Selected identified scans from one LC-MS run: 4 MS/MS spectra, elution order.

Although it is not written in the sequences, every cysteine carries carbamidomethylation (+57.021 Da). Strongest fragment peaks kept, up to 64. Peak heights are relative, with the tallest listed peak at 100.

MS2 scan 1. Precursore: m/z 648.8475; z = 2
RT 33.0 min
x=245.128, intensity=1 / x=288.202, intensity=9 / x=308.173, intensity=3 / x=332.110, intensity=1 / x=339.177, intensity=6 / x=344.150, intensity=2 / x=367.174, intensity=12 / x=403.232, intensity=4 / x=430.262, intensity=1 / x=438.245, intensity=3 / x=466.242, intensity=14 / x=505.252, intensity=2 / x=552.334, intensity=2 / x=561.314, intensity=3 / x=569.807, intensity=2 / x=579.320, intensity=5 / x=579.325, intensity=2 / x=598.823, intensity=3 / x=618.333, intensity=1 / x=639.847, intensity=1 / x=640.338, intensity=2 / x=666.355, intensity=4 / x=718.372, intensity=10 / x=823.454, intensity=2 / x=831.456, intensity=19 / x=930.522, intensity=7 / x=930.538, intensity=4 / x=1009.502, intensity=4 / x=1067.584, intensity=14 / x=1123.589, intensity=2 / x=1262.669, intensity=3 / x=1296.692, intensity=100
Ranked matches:
#1 TGAHVLSLDDLR - 99%
Precursor neutral mass: 1295.680 Da
What each peak is:
x=245.128, intensity=1, ion=unassigned / x=288.202, intensity=9, ion=y2+ / x=308.173, intensity=3, ion=internal AHV / x=332.110, intensity=1, ion=unassigned / x=339.177, intensity=6, ion=a4+ / x=344.150, intensity=2, ion=unassigned / x=367.174, intensity=12, ion=b4+ / x=403.232, intensity=4, ion=y3+ / x=430.262, intensity=1, ion=unassigned / x=438.245, intensity=3, ion=a5+ / x=466.242, intensity=14, ion=b5+ / x=505.252, intensity=2, ion=b10++ / x=552.334, intensity=2, ion=unassigned / x=561.314, intensity=3, ion=b6-H2O+ / x=569.807, intensity=2, ion=y10++ / x=579.320, intensity=5, ion=unassigned / x=579.325, intensity=2, ion=b6+ / x=598.823, intensity=3, ion=unassigned / x=618.333, intensity=1, ion=unassigned / x=639.847, intensity=1, ion=precursor-H2O++ / x=640.338, intensity=2, ion=precursor-NH3++ / x=666.355, intensity=4, ion=b7+ / x=718.372, intensity=10, ion=y6+ / x=823.454, intensity=2, ion=unassigned / x=831.456, intensity=19, ion=y7+ / x=930.522, intensity=7, ion=y8+ / x=930.538, intensity=4, ion=unassigned / x=1009.502, intensity=4, ion=b10+ / x=1067.584, intensity=14, ion=y9+ / x=1123.589, intensity=2, ion=unassigned / x=1262.669, intensity=3, ion=unassigned / x=1296.692, intensity=100, ion=precursor+

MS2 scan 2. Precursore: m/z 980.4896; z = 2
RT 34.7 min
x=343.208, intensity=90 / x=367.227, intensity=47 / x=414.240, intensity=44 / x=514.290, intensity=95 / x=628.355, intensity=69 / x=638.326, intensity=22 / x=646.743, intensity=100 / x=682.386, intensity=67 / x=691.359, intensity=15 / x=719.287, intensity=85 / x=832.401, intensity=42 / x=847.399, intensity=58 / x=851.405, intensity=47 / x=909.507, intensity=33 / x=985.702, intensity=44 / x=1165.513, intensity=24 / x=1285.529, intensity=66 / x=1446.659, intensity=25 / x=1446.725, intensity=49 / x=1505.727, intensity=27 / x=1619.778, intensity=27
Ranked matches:
#1 EVIATPAIGGSNPDSTFQR - 90%
Precursor neutral mass: 1958.965 Da
What each peak is:
x=343.208, intensity=90, ion=unassigned / x=367.227, intensity=47, ion=unassigned / x=414.240, intensity=44, ion=unassigned / x=514.290, intensity=95, ion=b5+ / x=628.355, intensity=69, ion=unassigned / x=638.326, intensity=22, ion=y5+ / x=646.743, intensity=100, ion=unassigned / x=682.386, intensity=67, ion=b7+ / x=691.359, intensity=15, ion=unassigned / x=719.287, intensity=85, ion=unassigned / x=832.401, intensity=42, ion=y7-H2O+ / x=847.399, intensity=58, ion=unassigned / x=851.405, intensity=47, ion=unassigned / x=909.507, intensity=33, ion=b10+ / x=985.702, intensity=44, ion=unassigned / x=1165.513, intensity=24, ion=y11+ / x=1285.529, intensity=66, ion=unassigned / x=1446.659, intensity=25, ion=unassigned / x=1446.725, intensity=49, ion=y14+ / x=1505.727, intensity=27, ion=unassigned / x=1619.778, intensity=27, ion=unassigned

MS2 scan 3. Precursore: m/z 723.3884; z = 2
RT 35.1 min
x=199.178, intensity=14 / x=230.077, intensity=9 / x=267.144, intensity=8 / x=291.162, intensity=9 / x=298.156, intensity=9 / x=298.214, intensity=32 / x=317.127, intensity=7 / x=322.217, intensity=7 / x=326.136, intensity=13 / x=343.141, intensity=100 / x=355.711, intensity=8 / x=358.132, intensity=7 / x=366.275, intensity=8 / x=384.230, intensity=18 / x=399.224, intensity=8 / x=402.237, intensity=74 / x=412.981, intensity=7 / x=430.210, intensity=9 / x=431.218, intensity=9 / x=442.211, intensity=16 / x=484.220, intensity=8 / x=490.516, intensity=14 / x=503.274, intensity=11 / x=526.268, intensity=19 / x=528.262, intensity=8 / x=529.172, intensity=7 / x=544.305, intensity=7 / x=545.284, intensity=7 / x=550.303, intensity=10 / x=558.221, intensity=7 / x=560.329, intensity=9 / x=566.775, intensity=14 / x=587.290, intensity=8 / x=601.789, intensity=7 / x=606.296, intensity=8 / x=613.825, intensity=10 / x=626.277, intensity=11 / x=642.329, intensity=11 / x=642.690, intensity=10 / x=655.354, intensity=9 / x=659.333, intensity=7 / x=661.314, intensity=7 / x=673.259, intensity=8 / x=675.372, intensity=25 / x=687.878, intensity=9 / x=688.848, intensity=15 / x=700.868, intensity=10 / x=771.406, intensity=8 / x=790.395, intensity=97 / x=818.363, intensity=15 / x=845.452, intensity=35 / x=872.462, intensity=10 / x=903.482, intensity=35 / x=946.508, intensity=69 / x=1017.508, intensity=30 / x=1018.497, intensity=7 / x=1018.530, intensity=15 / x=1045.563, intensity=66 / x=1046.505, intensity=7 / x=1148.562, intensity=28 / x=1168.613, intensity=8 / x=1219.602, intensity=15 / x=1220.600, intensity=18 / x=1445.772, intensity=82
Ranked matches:
#1 ILAMNLDTATPTGK - 99%
Precursor neutral mass: 1444.762 Da
What each peak is:
x=199.178, intensity=14, ion=a2+ / x=230.077, intensity=9, ion=unassigned / x=267.144, intensity=8, ion=unassigned / x=291.162, intensity=9, ion=unassigned / x=298.156, intensity=9, ion=unassigned / x=298.214, intensity=32, ion=b3+ / x=317.127, intensity=7, ion=internal AMN / x=322.217, intensity=7, ion=unassigned / x=326.136, intensity=13, ion=unassigned / x=343.141, intensity=100, ion=unassigned / x=355.711, intensity=8, ion=unassigned / x=358.132, intensity=7, ion=unassigned / x=366.275, intensity=8, ion=unassigned / x=384.230, intensity=18, ion=y4-H2O+ / x=399.224, intensity=8, ion=unassigned / x=402.237, intensity=74, ion=y4+ / x=412.981, intensity=7, ion=unassigned / x=430.210, intensity=9, ion=internal LAMN / x=431.218, intensity=9, ion=unassigned / x=442.211, intensity=16, ion=unassigned / x=484.220, intensity=8, ion=unassigned / x=490.516, intensity=14, ion=unassigned / x=503.274, intensity=11, ion=unassigned / x=526.268, intensity=19, ion=b5-NH3+ / x=528.262, intensity=8, ion=unassigned / x=529.172, intensity=7, ion=unassigned / x=544.305, intensity=7, ion=unassigned / x=545.284, intensity=7, ion=unassigned / x=550.303, intensity=10, ion=unassigned / x=558.221, intensity=7, ion=unassigned / x=560.329, intensity=9, ion=unassigned / x=566.775, intensity=14, ion=unassigned / x=587.290, intensity=8, ion=unassigned / x=601.789, intensity=7, ion=y12-NH3++ / x=606.296, intensity=8, ion=unassigned / x=613.825, intensity=10, ion=unassigned / x=626.277, intensity=11, ion=unassigned / x=642.329, intensity=11, ion=unassigned / x=642.690, intensity=10, ion=unassigned / x=655.354, intensity=9, ion=unassigned / x=659.333, intensity=7, ion=unassigned / x=661.314, intensity=7, ion=unassigned / x=673.259, intensity=8, ion=unassigned / x=675.372, intensity=25, ion=y7+ / x=687.878, intensity=9, ion=unassigned / x=688.848, intensity=15, ion=unassigned / x=700.868, intensity=10, ion=unassigned / x=771.406, intensity=8, ion=b7+ / x=790.395, intensity=97, ion=y8+ / x=818.363, intensity=15, ion=unassigned / x=845.452, intensity=35, ion=unassigned / x=872.462, intensity=10, ion=b8+ / x=903.482, intensity=35, ion=y9+ / x=946.508, intensity=69, ion=unassigned / x=1017.508, intensity=30, ion=y10+ / x=1018.497, intensity=7, ion=unassigned / x=1018.530, intensity=15, ion=unassigned / x=1045.563, intensity=66, ion=unassigned / x=1046.505, intensity=7, ion=unassigned / x=1148.562, intensity=28, ion=y11+ / x=1168.613, intensity=8, ion=unassigned / x=1219.602, intensity=15, ion=y12+ / x=1220.600, intensity=18, ion=y12+ iso1 / x=1445.772, intensity=82, ion=precursor+

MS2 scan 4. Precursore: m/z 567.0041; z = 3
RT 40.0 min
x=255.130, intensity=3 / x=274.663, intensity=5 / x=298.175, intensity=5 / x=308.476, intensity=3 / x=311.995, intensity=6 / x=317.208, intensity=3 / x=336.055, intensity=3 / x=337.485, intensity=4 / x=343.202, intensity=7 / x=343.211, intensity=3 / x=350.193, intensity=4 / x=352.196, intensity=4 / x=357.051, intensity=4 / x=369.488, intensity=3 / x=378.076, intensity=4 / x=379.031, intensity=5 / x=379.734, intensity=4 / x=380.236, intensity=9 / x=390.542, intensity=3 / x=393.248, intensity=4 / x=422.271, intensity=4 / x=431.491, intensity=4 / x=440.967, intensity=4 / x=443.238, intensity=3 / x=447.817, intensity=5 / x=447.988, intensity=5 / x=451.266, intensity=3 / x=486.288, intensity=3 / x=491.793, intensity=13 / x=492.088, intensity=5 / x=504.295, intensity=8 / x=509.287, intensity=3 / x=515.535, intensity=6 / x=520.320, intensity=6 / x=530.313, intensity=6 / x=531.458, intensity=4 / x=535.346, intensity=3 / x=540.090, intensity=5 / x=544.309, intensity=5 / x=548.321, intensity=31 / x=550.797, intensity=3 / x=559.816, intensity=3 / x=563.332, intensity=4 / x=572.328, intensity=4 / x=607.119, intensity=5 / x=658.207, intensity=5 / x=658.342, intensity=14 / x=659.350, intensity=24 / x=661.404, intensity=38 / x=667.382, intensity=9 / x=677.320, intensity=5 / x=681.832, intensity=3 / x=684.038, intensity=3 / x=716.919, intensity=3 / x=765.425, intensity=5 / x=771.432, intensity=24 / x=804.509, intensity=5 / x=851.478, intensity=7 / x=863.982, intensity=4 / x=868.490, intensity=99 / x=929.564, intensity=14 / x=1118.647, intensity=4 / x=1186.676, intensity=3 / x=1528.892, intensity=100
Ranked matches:
#1 AVPVTIHIPLSEVPAR - 90%
Precursor neutral mass: 1697.990 Da
What each peak is:
x=255.130, intensity=3, ion=unassigned / x=274.663, intensity=5, ion=unassigned / x=298.175, intensity=5, ion=internal PVT / x=308.476, intensity=3, ion=unassigned / x=311.995, intensity=6, ion=unassigned / x=317.208, intensity=3, ion=unassigned / x=336.055, intensity=3, ion=unassigned / x=337.485, intensity=4, ion=unassigned / x=343.202, intensity=7, ion=unassigned / x=343.211, intensity=3, ion=y3+ / x=350.193, intensity=4, ion=unassigned / x=352.196, intensity=4, ion=internal TIH / x=357.051, intensity=4, ion=unassigned / x=369.488, intensity=3, ion=unassigned / x=378.076, intensity=4, ion=unassigned / x=379.031, intensity=5, ion=unassigned / x=379.734, intensity=4, ion=unassigned / x=380.236, intensity=9, ion=unassigned / x=390.542, intensity=3, ion=unassigned / x=393.248, intensity=4, ion=unassigned / x=422.271, intensity=4, ion=unassigned / x=431.491, intensity=4, ion=unassigned / x=440.967, intensity=4, ion=unassigned / x=443.238, intensity=3, ion=unassigned / x=447.817, intensity=5, ion=unassigned / x=447.988, intensity=5, ion=unassigned / x=451.266, intensity=3, ion=internal VTIH / x=486.288, intensity=3, ion=unassigned / x=491.793, intensity=13, ion=unassigned / x=492.088, intensity=5, ion=unassigned / x=504.295, intensity=8, ion=unassigned / x=509.287, intensity=3, ion=unassigned / x=515.535, intensity=6, ion=unassigned / x=520.320, intensity=6, ion=unassigned / x=530.313, intensity=6, ion=unassigned / x=531.458, intensity=4, ion=unassigned / x=535.346, intensity=3, ion=unassigned / x=540.090, intensity=5, ion=unassigned / x=544.309, intensity=5, ion=unassigned / x=548.321, intensity=31, ion=internal PVTIH / x=550.797, intensity=3, ion=unassigned / x=559.816, intensity=3, ion=y10++ / x=563.332, intensity=4, ion=unassigned / x=572.328, intensity=4, ion=unassigned / x=607.119, intensity=5, ion=unassigned / x=658.207, intensity=5, ion=unassigned / x=658.342, intensity=14, ion=y6+ / x=659.350, intensity=24, ion=unassigned / x=661.404, intensity=38, ion=internal PVTIHI / x=667.382, intensity=9, ion=unassigned / x=677.320, intensity=5, ion=unassigned / x=681.832, intensity=3, ion=unassigned / x=684.038, intensity=3, ion=unassigned / x=716.919, intensity=3, ion=unassigned / x=765.425, intensity=5, ion=unassigned / x=771.432, intensity=24, ion=y7+ / x=804.509, intensity=5, ion=unassigned / x=851.478, intensity=7, ion=y8-NH3+ / x=863.982, intensity=4, ion=unassigned / x=868.490, intensity=99, ion=y8+ / x=929.564, intensity=14, ion=unassigned / x=1118.647, intensity=4, ion=y10+ / x=1186.676, intensity=3, ion=unassigned / x=1528.892, intensity=100, ion=y14+

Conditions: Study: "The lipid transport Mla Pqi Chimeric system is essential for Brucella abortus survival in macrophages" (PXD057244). Species: Brucella abortus. The sample: material: cell lysate; extract: Strep-tag affinity pull-down of MpcA (MagStrep XT beads). The peptides result from digestion with trypsin. Run on timsTOF Pro.